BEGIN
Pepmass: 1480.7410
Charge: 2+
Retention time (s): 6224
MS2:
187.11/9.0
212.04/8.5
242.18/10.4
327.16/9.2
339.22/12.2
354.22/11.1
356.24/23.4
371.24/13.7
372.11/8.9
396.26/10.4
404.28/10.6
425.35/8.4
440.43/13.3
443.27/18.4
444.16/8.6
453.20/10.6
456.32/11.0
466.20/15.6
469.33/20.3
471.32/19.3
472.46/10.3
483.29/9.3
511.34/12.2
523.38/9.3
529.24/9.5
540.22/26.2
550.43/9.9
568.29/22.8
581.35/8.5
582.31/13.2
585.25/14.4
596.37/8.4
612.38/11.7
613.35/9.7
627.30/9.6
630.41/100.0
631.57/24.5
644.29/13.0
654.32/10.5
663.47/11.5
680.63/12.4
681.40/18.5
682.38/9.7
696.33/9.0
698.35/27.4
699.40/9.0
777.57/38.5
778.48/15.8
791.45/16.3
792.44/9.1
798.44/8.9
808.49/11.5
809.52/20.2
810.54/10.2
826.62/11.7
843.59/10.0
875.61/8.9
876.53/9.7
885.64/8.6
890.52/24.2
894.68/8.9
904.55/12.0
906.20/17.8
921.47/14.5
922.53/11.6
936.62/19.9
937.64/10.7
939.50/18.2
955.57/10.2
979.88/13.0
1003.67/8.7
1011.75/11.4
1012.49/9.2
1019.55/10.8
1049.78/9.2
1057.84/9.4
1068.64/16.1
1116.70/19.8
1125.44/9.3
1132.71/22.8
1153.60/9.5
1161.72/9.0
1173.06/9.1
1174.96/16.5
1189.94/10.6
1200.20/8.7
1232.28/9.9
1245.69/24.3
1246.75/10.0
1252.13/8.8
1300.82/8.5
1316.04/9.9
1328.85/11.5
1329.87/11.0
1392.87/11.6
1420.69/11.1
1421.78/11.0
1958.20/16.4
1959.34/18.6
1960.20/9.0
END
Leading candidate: AGGEGVNIQLPPNYGDM[Oxidation]DLILFPEGSLK, 0.90
Elemental formula: C132H206N32O43S; Calculated mass: 2959.4637 Da; Precursor mass error: +1.3 ppm; Bond coverage: 10 of 27; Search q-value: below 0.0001; Species: Toxoplasma gondii; Measured neutral mass: 2959.467 Da; Residues the ladder does not order: A1-V6, Q9-L10, P11-D18, P23-E24, G25-K28
What each peak is: y(4) 404.28, y(6) 630.41, y(7) 777.57, y(8) 890.52, y(9) 1003.67, y(10) 1116.70, y(18)++ 1011.75, y(22)++ 1245.69, b(6) 471.32, b(7) 585.25, b(8) 698.35, b(10) 939.50, y(2)-H2O 242.18, y(6)-H2O 612.38, b(5)-H2O 354.22, b(6)-H2O 453.20, b(7)-NH3 568.29, b(8)-NH3 681.40, b(9)-H2O 808.49, b(9)-NH3 809.52, b(10)-H2O 921.47, b(11)-NH3 1019.55, a(6) 443.27, a(9) 798.44, y(6) iso1 631.57, b(8)-NH3 iso1 682.38, b(8) iso1 699.40, y(7) iso1 778.48, b(9)-NH3 iso1 810.54

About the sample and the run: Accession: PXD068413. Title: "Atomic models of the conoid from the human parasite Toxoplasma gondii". Species of origin: Toxoplasma gondii. Digestion: trypsin. Measurements were performed with Orbitrap Eclipse as the instrument. Fragment masses are of low resolution, good to about 0.5 m/z.